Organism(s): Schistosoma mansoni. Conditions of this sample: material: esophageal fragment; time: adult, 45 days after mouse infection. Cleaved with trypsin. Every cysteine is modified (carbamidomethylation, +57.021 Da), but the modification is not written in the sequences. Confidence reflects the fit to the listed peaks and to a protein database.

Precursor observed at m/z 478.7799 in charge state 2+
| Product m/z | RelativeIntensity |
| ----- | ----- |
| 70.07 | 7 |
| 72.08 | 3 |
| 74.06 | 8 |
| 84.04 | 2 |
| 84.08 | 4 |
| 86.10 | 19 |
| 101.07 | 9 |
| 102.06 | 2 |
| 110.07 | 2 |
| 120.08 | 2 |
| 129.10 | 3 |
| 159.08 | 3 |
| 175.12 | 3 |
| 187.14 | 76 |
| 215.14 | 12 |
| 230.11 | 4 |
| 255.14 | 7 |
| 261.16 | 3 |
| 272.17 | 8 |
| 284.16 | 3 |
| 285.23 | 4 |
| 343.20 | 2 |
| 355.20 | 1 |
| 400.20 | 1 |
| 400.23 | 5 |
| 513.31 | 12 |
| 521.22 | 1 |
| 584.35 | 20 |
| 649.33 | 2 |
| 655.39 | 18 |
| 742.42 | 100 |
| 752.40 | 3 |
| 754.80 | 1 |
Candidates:
  TLSAALQPR 0.99
Modifications: none; Error: +0.2 ppm; Intensity explained: 91%; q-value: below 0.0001; Source protein: Putative vacuolar protein sorting 26, vps26 (A0A3Q0KV65); Residues: 464-472; Neutral mass: 955.545 Da; Residues whose order the peaks leave open: T1-L2
Fragment matches: 70.07 [immonium P] | 74.06 [a1] | 84.04 [immonium Q-NH3] | 86.10 [immonium L/I] | 101.07 [immonium Q] | 159.08 [int. SA] | 175.12 [y1] | 187.14 [a2] | 215.14 [b2] | 230.11 [int. SAA] | 255.14 [y2-NH3] | 272.17 [y2] | 284.16 [b3-H2O] | 343.20 [int. LSAA] | 355.20 [b4-H2O] | 400.23 [y3] | 513.31 [y4] | 584.35 [y5] | 655.39 [y6] | 742.42 [y7]